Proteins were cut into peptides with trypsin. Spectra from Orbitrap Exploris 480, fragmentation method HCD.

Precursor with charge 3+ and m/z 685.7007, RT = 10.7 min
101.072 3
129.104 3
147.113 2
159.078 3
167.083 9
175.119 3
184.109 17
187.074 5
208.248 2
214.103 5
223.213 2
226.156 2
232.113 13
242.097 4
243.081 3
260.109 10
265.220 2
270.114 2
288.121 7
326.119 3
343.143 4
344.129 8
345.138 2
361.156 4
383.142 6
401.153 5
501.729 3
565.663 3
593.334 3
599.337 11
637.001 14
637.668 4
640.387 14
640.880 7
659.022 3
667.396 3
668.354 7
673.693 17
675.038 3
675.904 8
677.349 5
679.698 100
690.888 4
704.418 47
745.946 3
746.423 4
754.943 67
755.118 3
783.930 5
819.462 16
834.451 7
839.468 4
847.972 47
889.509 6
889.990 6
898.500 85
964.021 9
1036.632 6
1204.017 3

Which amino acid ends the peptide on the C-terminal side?
Residue: lysine (K).

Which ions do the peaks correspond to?
147.113	y1
1036.632	y11
640.387	y13++
675.904	y14++
704.418	y15++
754.943	y16++
819.462	y17++
847.972	y18++
898.500	y19++
599.337	y19+++
964.021	y20++
260.109	b2
361.156	b3
129.104	y1-H2O
667.396	y7-NH3
746.423	y16-NH3++
839.468	y18-NH3++
889.990	y19-NH3++
242.097	b2-H2O
243.081	b2-NH3
343.143	b3-H2O
344.129	b3-NH3
401.153	b4-NH3
101.072	a1
232.113	a2
679.698	parent-H2O+++
159.078	TG internal
187.074	GE internal
288.121	TGE internal

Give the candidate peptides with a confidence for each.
{"QMTGETGASRPALAAARPAAK": "very strong"}